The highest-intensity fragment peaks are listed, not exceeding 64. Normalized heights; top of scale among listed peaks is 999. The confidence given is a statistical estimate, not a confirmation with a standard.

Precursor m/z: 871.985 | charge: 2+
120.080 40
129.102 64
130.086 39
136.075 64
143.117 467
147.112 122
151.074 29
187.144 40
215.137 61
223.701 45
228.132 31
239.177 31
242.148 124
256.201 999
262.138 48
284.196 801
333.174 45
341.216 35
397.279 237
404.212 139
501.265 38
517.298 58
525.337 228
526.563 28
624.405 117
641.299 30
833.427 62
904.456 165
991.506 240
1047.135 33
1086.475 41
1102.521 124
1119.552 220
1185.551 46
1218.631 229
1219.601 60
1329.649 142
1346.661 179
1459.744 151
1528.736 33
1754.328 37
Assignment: [+57.0215]-LLLQVQSASTQIAADK 0.70
Fragment matches: 147.112 is y1 +K; 262.138 is y2 +D; 333.174 is y3 +A; 404.212 is y4 +A; 517.298 is y5 +I; 833.427 is y8 +STQ; 904.456 is y9 +A; 991.506 is y10 +S; 1119.552 is y11 +Q; 1218.631 is y12 +V; 284.196 is b2 +[+57.0215]-LL; 397.279 is b3 +L; 525.337 is b4 +Q; 624.405 is b5 +V; 129.102 is y1-H2O; 130.086 is y1-NH3; 1102.521 is y11-NH3; 1329.649 is y13-NH3; 143.117 is a1; 256.201 is a2; 228.132 is int(QV); 242.148 is int(LQ); 341.216 is int(LQV)

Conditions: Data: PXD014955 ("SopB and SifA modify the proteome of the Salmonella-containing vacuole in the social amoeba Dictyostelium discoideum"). Organisms in this study: Dictyostelium discoideum and Salmonella enterica subsp. enterica serovar Typhimurium str. 14028S. Conditions of this sample: fraction: gel slice 2. Protease used: trypsin. Spectra from Q Exactive, fragmentation method HCD.